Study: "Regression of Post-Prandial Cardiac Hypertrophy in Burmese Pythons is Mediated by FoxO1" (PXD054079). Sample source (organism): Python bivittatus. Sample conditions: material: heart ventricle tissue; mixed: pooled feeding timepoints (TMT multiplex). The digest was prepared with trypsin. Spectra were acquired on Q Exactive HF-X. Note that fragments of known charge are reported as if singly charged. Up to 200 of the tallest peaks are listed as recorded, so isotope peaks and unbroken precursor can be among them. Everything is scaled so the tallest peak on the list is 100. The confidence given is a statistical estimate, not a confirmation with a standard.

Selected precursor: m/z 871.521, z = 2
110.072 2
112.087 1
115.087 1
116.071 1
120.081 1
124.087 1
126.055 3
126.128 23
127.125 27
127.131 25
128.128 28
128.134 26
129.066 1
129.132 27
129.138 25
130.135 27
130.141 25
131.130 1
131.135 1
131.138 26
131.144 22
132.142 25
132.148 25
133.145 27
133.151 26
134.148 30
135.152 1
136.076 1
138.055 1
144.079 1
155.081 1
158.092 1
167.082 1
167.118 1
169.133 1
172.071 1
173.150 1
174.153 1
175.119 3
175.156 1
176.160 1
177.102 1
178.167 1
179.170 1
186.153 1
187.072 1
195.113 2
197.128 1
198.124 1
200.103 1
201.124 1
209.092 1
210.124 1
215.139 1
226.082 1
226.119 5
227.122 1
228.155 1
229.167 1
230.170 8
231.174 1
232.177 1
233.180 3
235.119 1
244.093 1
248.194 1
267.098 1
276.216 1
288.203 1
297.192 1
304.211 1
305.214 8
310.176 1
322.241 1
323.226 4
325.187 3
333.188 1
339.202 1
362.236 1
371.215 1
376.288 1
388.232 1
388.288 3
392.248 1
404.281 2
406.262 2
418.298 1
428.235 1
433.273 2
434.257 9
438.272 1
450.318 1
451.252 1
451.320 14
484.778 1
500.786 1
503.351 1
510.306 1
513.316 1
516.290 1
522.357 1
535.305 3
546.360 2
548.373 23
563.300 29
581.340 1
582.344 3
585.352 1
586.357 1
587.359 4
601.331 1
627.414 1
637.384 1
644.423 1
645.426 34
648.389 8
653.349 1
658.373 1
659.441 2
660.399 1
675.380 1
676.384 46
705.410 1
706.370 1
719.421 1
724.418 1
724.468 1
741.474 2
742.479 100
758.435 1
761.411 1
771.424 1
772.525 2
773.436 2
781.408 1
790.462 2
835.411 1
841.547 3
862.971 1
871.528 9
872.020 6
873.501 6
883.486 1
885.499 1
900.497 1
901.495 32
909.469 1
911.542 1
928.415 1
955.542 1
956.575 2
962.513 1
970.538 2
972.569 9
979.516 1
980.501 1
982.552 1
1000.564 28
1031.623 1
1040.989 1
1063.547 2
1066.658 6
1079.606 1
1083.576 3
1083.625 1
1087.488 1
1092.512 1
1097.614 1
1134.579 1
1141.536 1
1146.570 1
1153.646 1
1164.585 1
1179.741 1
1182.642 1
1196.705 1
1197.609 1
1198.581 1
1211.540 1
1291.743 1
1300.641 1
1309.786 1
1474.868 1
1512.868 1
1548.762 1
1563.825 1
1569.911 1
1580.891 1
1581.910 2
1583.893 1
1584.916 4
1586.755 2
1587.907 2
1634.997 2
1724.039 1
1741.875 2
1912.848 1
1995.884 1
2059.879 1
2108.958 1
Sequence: [+304.2071]-EELPQVPPPK[+304.2071] [near certain]
Elemental formula: C68[13C]14H134N14[15N]4O22 | Calculated monoisotopic mass: 1741.0271 Da | Cleavages seen: 9 of 9 | Source protein: Dystrophin-like (LOC103062955, A0A9F5MVI1) | Protein's organism: Python bivittatus | Precursor neutral mass: 1741.027 Da | Order not shown by the fragments: none
Fragment assignments:
mz,ion
126.128,reporter ion
127.125,reporter ion
127.131,reporter ion
128.128,reporter ion
128.134,reporter ion
129.132,reporter ion
129.138,reporter ion
130.135,reporter ion
130.141,reporter ion
131.130,reporter ion
131.135,reporter ion
131.138,reporter ion
131.144,reporter ion
132.142,reporter ion
132.148,reporter ion
133.145,reporter ion
133.151,reporter ion
134.148,reporter ion
135.152,reporter ion
167.118,int(PP-CO)
169.133,int(VP-CO)
195.113,int(PP)
197.128,int(VP)
198.124,int(PQ-CO)
226.119,int(PQ)
227.122,int(PQ) isotope
305.214,intact tag
325.187,int(PQV)
339.202,int(LPQ)
406.262,a1+
434.257,b1+
438.272,int(LPQV)
451.320,y1+
535.305,a2+
548.373,y2+
563.300,b2+
627.414,y3-H2O+
645.426,y3+
648.389,a3+
658.373,b3-H2O+
676.384,b3+
724.468,y4-H2O+
742.479,y4+
773.436,b4+
841.547,y5+
873.501,a5+
883.486,b5-H2O+
901.495,b5+
972.569,a6+
982.552,b6-H2O+
1000.564,b6+
1066.658,y7+
1079.606,b7-H2O+
1097.614,b7+
1179.741,y8+